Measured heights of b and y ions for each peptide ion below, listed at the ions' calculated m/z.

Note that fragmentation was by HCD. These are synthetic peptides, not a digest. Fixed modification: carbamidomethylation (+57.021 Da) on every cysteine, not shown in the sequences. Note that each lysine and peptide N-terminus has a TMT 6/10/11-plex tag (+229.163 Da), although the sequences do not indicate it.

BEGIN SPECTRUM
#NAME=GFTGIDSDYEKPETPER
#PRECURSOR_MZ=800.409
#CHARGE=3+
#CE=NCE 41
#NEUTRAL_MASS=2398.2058
> peak_mz:175.119 | abundance:100.0 | annotation:y1
> peak_mz:287.192 | abundance:49.0 | annotation:b1
> peak_mz:304.162 | abundance:3.0 | annotation:y2
> peak_mz:401.214 | abundance:34.0 | annotation:y3
> peak_mz:434.260 | abundance:39.0 | annotation:b2
> peak_mz:502.262 | abundance:54.0 | annotation:y4
> peak_mz:535.308 | abundance:28.0 | annotation:b3
> peak_mz:543.311 | abundance:16.0 | annotation:y7++
> peak_mz:592.329 | abundance:72.0 | annotation:b4
> peak_mz:607.833 | abundance:5.0 | annotation:y8++
> peak_mz:631.305 | abundance:4.0 | annotation:y5
> peak_mz:689.364 | abundance:23.0 | annotation:y9++
> peak_mz:705.413 | abundance:21.0 | annotation:b5
> peak_mz:728.357 | abundance:56.0 | annotation:y6
> peak_mz:746.878 | abundance:2.0 | annotation:y10++
> peak_mz:790.394 | abundance:11.0 | annotation:y11++
> peak_mz:820.440 | abundance:52.0 | annotation:b6
> peak_mz:836.435 | abundance:9.0 | annotation:b11++
> peak_mz:847.907 | abundance:1.0 | annotation:y12++
> peak_mz:904.449 | abundance:1.0 | annotation:y13++
> peak_mz:907.472 | abundance:7.0 | annotation:b7
> peak_mz:932.960 | abundance:1.0 | annotation:y14++
> peak_mz:949.483 | abundance:5.0 | annotation:b13++
> peak_mz:983.484 | abundance:3.0 | annotation:y15++
> peak_mz:1022.499 | abundance:47.0 | annotation:b8
> peak_mz:1085.615 | abundance:6.0 | annotation:y7
> peak_mz:1113.054 | abundance:3.0 | annotation:b16++
> peak_mz:1185.562 | abundance:6.0 | annotation:b9
> peak_mz:1214.658 | abundance:3.0 | annotation:y8
> peak_mz:1314.605 | abundance:10.0 | annotation:b10
> peak_mz:1377.721 | abundance:4.0 | annotation:y9
> peak_mz:1579.780 | abundance:3.0 | annotation:y11
> peak_mz:1694.807 | abundance:2.0 | annotation:y12
END SPECTRUM

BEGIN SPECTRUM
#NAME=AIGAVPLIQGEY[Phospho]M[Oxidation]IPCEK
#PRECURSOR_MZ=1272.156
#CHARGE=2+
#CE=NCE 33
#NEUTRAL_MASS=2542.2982
> peak_mz:301.207 | abundance:14.0 | annotation:b1
> peak_mz:376.276 | abundance:15.0 | annotation:y1
> peak_mz:414.291 | abundance:16.0 | annotation:b2
> peak_mz:471.313 | abundance:10.0 | annotation:b3
> peak_mz:505.318 | abundance:4.0 | annotation:y2
> peak_mz:542.350 | abundance:48.0 | annotation:b4
> peak_mz:641.418 | abundance:100.0 | annotation:b5
> peak_mz:665.349 | abundance:2.0 | annotation:y3
> peak_mz:738.471 | abundance:2.0 | annotation:b6
> peak_mz:762.402 | abundance:68.0 | annotation:y4
> peak_mz:851.555 | abundance:11.0 | annotation:b7
> peak_mz:875.486 | abundance:4.0 | annotation:y5
> peak_mz:951.951 | abundance:3.0 | annotation:y13++
> peak_mz:964.639 | abundance:13.0 | annotation:b8
> peak_mz:1022.521 | abundance:2.0 | annotation:y6
> peak_mz:1092.698 | abundance:7.0 | annotation:b9
> peak_mz:1451.615 | abundance:4.0 | annotation:y9
> peak_mz:1668.827 | abundance:1.0 | annotation:b13
> peak_mz:1781.911 | abundance:2.0 | annotation:b14
> peak_mz:1902.894 | abundance:4.0 | annotation:y13
END SPECTRUM

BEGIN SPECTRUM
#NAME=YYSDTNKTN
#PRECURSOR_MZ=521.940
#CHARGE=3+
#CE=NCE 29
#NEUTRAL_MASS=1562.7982
> peak_mz:133.061 | abundance:25.0 | annotation:y1
> peak_mz:234.108 | abundance:46.0 | annotation:y2
> peak_mz:556.297 | abundance:100.0 | annotation:b2
> peak_mz:591.366 | abundance:28.0 | annotation:y3
> peak_mz:643.329 | abundance:30.0 | annotation:b3
> peak_mz:665.856 | abundance:95.0 | annotation:b7++
> peak_mz:705.409 | abundance:33.0 | annotation:y4
> peak_mz:716.380 | abundance:12.0 | annotation:b8++
> peak_mz:758.356 | abundance:48.0 | annotation:b4
> peak_mz:806.457 | abundance:7.0 | annotation:y5
END SPECTRUM

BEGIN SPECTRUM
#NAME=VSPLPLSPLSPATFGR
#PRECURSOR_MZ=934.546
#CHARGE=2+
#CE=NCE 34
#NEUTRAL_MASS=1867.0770
> peak_mz:175.119 | abundance:8.0 | annotation:y1
> peak_mz:232.140 | abundance:4.0 | annotation:y2
> peak_mz:329.239 | abundance:94.0 | annotation:b1
> peak_mz:379.209 | abundance:5.0 | annotation:y3
> peak_mz:416.271 | abundance:100.0 | annotation:b2
> peak_mz:473.261 | abundance:2.0 | annotation:y9++
> peak_mz:480.257 | abundance:3.0 | annotation:y4
> peak_mz:513.323 | abundance:5.0 | annotation:b3
> peak_mz:516.777 | abundance:2.0 | annotation:y10++
> peak_mz:621.846 | abundance:10.0 | annotation:y12++
> peak_mz:626.407 | abundance:73.0 | annotation:b4
> peak_mz:648.346 | abundance:15.0 | annotation:y6
> peak_mz:678.388 | abundance:2.0 | annotation:y13++
> peak_mz:723.460 | abundance:2.0 | annotation:b5
> peak_mz:726.914 | abundance:1.0 | annotation:y14++
> peak_mz:735.378 | abundance:8.0 | annotation:y7
> peak_mz:770.430 | abundance:5.0 | annotation:y15++
> peak_mz:836.544 | abundance:13.0 | annotation:b6
> peak_mz:848.462 | abundance:2.0 | annotation:y8
> peak_mz:923.576 | abundance:21.0 | annotation:b7
> peak_mz:945.515 | abundance:30.0 | annotation:y9
> peak_mz:1032.547 | abundance:15.0 | annotation:y10
> peak_mz:1133.713 | abundance:4.0 | annotation:b9
> peak_mz:1145.631 | abundance:3.0 | annotation:y11
> peak_mz:1220.745 | abundance:7.0 | annotation:b10
> peak_mz:1242.684 | abundance:43.0 | annotation:y12
> peak_mz:1355.768 | abundance:3.0 | annotation:y13
> peak_mz:1388.835 | abundance:1.0 | annotation:b12
> peak_mz:1452.821 | abundance:21.0 | annotation:y14
> peak_mz:1539.853 | abundance:17.0 | annotation:y15
END SPECTRUM

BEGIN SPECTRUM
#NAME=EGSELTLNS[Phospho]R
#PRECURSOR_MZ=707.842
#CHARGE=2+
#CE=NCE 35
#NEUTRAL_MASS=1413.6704
> peak_mz:175.119 | abundance:100.0 | annotation:y1
> peak_mz:359.213 | abundance:42.0 | annotation:b1
> peak_mz:416.234 | abundance:14.0 | annotation:b2
> peak_mz:503.266 | abundance:11.0 | annotation:b3
> peak_mz:632.309 | abundance:60.0 | annotation:b4
> peak_mz:745.393 | abundance:40.0 | annotation:b5
> peak_mz:846.441 | abundance:61.0 | annotation:b6
> peak_mz:959.525 | abundance:38.0 | annotation:b7
> peak_mz:1073.568 | abundance:23.0 | annotation:b8
END SPECTRUM

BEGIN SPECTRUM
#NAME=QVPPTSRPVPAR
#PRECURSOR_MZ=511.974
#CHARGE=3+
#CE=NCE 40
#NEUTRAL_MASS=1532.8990
> peak_mz:175.119 | abundance:70.0 | annotation:y1
> peak_mz:246.156 | abundance:1.0 | annotation:y2
> peak_mz:270.169 | abundance:2.0 | annotation:y5++
> peak_mz:343.209 | abundance:21.0 | annotation:y3
> peak_mz:348.219 | abundance:2.0 | annotation:y6++
> peak_mz:358.229 | abundance:73.0 | annotation:b1
> peak_mz:391.735 | abundance:4.0 | annotation:y7++
> peak_mz:442.277 | abundance:4.0 | annotation:y4
> peak_mz:457.297 | abundance:100.0 | annotation:b2
> peak_mz:490.785 | abundance:6.0 | annotation:y9++
> peak_mz:498.295 | abundance:13.0 | annotation:b7++
> peak_mz:539.330 | abundance:97.0 | annotation:y5
> peak_mz:546.822 | abundance:4.0 | annotation:b8++
> peak_mz:554.350 | abundance:2.0 | annotation:b3
> peak_mz:588.846 | abundance:15.0 | annotation:y11++
> peak_mz:596.356 | abundance:13.0 | annotation:b9++
> peak_mz:644.882 | abundance:3.0 | annotation:b10++
> peak_mz:680.401 | abundance:8.0 | annotation:b11++
> peak_mz:752.450 | abundance:3.0 | annotation:b5
> peak_mz:839.482 | abundance:3.0 | annotation:b6
> peak_mz:980.564 | abundance:3.0 | annotation:y9
> peak_mz:1077.616 | abundance:8.0 | annotation:y10
> peak_mz:1176.685 | abundance:4.0 | annotation:y11
END SPECTRUM

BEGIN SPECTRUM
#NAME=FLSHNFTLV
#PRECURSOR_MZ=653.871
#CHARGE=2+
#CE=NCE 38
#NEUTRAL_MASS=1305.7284
> peak_mz:231.170 | abundance:3.0 | annotation:y2
> peak_mz:357.710 | abundance:37.0 | annotation:b4++
> peak_mz:377.239 | abundance:4.0 | annotation:b1
> peak_mz:414.732 | abundance:100.0 | annotation:b5++
> peak_mz:465.756 | abundance:9.0 | annotation:y8++
> peak_mz:488.266 | abundance:21.0 | annotation:b6++
> peak_mz:490.323 | abundance:7.0 | annotation:b2
> peak_mz:538.790 | abundance:8.0 | annotation:b7++
> peak_mz:577.355 | abundance:29.0 | annotation:b3
> peak_mz:595.332 | abundance:2.0 | annotation:b8++
> peak_mz:714.414 | abundance:16.0 | annotation:b4
> peak_mz:828.457 | abundance:5.0 | annotation:b5
> peak_mz:975.525 | abundance:1.0 | annotation:b6
END SPECTRUM

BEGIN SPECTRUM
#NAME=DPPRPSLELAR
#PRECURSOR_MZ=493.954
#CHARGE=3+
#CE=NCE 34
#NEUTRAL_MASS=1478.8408
> peak_mz:175.119 | abundance:6.0 | annotation:y1
> peak_mz:345.197 | abundance:56.0 | annotation:b1
> peak_mz:348.206 | abundance:4.0 | annotation:b4++
> peak_mz:359.240 | abundance:3.0 | annotation:y3
> peak_mz:393.229 | abundance:2.0 | annotation:y7++
> peak_mz:442.250 | abundance:3.0 | annotation:b2
> peak_mz:471.280 | abundance:2.0 | annotation:y8++
> peak_mz:496.790 | abundance:1.0 | annotation:b7++
> peak_mz:561.311 | abundance:7.0 | annotation:b8++
> peak_mz:568.333 | abundance:100.0 | annotation:y10++
> peak_mz:601.367 | abundance:1.0 | annotation:y5
> peak_mz:617.853 | abundance:4.0 | annotation:b9++
> peak_mz:653.372 | abundance:4.0 | annotation:b10++
> peak_mz:688.399 | abundance:1.0 | annotation:y6
> peak_mz:785.452 | abundance:8.0 | annotation:y7
END SPECTRUM

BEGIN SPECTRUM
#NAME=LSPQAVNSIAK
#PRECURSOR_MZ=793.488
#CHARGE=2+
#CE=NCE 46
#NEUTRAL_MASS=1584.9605
> peak_mz:343.254 | abundance:100.0 | annotation:b1
> peak_mz:376.276 | abundance:54.0 | annotation:y1
> peak_mz:430.286 | abundance:83.0 | annotation:b2
> peak_mz:447.313 | abundance:56.0 | annotation:y2
> peak_mz:527.339 | abundance:3.0 | annotation:b3
> peak_mz:560.397 | abundance:15.0 | annotation:y3
> peak_mz:647.429 | abundance:17.0 | annotation:y4
> peak_mz:655.398 | abundance:49.0 | annotation:b4
> peak_mz:726.435 | abundance:39.0 | annotation:b5
> peak_mz:761.472 | abundance:18.0 | annotation:y5
> peak_mz:825.503 | abundance:12.0 | annotation:b6
> peak_mz:860.540 | abundance:9.0 | annotation:y6
> peak_mz:931.577 | abundance:5.0 | annotation:y7
> peak_mz:939.546 | abundance:10.0 | annotation:b7
> peak_mz:1026.578 | abundance:5.0 | annotation:b8
> peak_mz:1139.662 | abundance:2.0 | annotation:b9
> peak_mz:1156.689 | abundance:3.0 | annotation:y9
END SPECTRUM

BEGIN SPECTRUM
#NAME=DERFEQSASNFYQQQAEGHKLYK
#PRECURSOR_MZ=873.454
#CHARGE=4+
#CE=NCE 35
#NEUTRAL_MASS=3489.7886
> peak_mz:315.674 | abundance:12.0 | annotation:b3++
> peak_mz:345.197 | abundance:47.0 | annotation:b1
> peak_mz:376.276 | abundance:42.0 | annotation:y1
> peak_mz:389.208 | abundance:2.0 | annotation:b4++
> peak_mz:453.730 | abundance:17.0 | annotation:b5++
> peak_mz:474.240 | abundance:7.0 | annotation:b2
> peak_mz:505.344 | abundance:22.0 | annotation:y4++
> peak_mz:517.759 | abundance:8.0 | annotation:b6++
> peak_mz:539.339 | abundance:38.0 | annotation:y2
> peak_mz:561.275 | abundance:14.0 | annotation:b7++
> peak_mz:573.874 | abundance:21.0 | annotation:y5++
> peak_mz:596.793 | abundance:16.0 | annotation:b8++
> peak_mz:602.384 | abundance:48.0 | annotation:y6++
> peak_mz:630.341 | abundance:7.0 | annotation:b3
> peak_mz:640.309 | abundance:22.0 | annotation:b9++
> peak_mz:651.032 | abundance:6.0 | annotation:y12+++
> peak_mz:652.423 | abundance:40.0 | annotation:y3
> peak_mz:666.906 | abundance:18.0 | annotation:y7++
> peak_mz:697.331 | abundance:100.0 | annotation:b10++
> peak_mz:702.424 | abundance:31.0 | annotation:y8++
> peak_mz:766.453 | abundance:18.0 | annotation:y9++
> peak_mz:770.865 | abundance:54.0 | annotation:b11++
> peak_mz:830.483 | abundance:20.0 | annotation:y10++
> peak_mz:852.397 | abundance:19.0 | annotation:b12++
> peak_mz:894.512 | abundance:13.0 | annotation:y11++
> peak_mz:906.452 | abundance:7.0 | annotation:b5
> peak_mz:916.426 | abundance:22.0 | annotation:b13++
> peak_mz:947.132 | abundance:4.0 | annotation:b20+++
> peak_mz:976.044 | abundance:15.0 | annotation:y12++
> peak_mz:980.455 | abundance:12.0 | annotation:b14++
> peak_mz:1009.681 | abundance:13.0 | annotation:y4
> peak_mz:1034.510 | abundance:4.0 | annotation:b6
> peak_mz:1044.485 | abundance:5.0 | annotation:b15++
> peak_mz:1049.578 | abundance:9.0 | annotation:y13++
> peak_mz:1080.003 | abundance:3.0 | annotation:b16++
> peak_mz:1144.525 | abundance:4.0 | annotation:b17++
> peak_mz:1146.740 | abundance:3.0 | annotation:y5
> peak_mz:1150.115 | abundance:2.0 | annotation:y15++
> peak_mz:1192.580 | abundance:4.0 | annotation:b8
> peak_mz:1203.761 | abundance:5.0 | annotation:y6
> peak_mz:1279.612 | abundance:2.0 | annotation:b9
> peak_mz:1393.655 | abundance:9.0 | annotation:b10
> peak_mz:1403.841 | abundance:4.0 | annotation:y8
> peak_mz:1540.723 | abundance:3.0 | annotation:b11
> peak_mz:1703.786 | abundance:3.0 | annotation:b12
END SPECTRUM